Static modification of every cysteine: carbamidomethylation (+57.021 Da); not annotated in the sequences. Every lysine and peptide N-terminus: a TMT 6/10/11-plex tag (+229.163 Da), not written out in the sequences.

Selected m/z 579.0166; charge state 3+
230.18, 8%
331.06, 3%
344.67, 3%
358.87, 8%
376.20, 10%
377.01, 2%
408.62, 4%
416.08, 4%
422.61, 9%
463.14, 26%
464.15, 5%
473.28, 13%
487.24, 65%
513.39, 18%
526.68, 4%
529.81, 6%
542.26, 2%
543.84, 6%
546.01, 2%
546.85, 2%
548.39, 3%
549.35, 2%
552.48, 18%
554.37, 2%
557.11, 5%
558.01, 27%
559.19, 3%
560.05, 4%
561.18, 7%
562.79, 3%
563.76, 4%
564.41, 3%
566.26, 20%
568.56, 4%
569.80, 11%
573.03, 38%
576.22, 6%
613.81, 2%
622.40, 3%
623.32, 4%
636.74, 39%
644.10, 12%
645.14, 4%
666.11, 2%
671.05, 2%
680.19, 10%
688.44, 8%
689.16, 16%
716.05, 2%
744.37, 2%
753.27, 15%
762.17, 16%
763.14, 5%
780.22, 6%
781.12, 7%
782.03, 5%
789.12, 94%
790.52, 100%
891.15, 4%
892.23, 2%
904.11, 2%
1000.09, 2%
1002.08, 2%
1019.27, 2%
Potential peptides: {"EKQEWLSK": "99%"}
Mods: only the fixed ones
Formula: C71[13C]12H134N15[15N]3O21
Theoretical neutral mass: 1734.0285 Da
Intensity explained: 33%
Bond coverage: 7 of 7
Measured neutral mass: 1734.028 Da
Order not fixed by the main ion series: none
Matched peaks: 331.06 -> a1, 376.20 -> y1, 377.01 -> y1 isotope, 422.61 -> b3²⁺, 463.14 -> y2, 464.15 -> y2 isotope, 487.24 -> b4²⁺, 573.03 -> parent-H2O³⁺, 576.22 -> y3, 636.74 -> b6²⁺, 689.16 -> y7²⁺, 762.17 -> y4, 763.14 -> y4 isotope, 1019.27 -> y6

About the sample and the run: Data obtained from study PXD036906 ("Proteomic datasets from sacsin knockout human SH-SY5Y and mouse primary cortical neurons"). The analysed material came from Mus musculus. The sample was digested using trypsin. These are CID spectra. Fragments were measured at unit resolution, so match them within 0.5 m/z.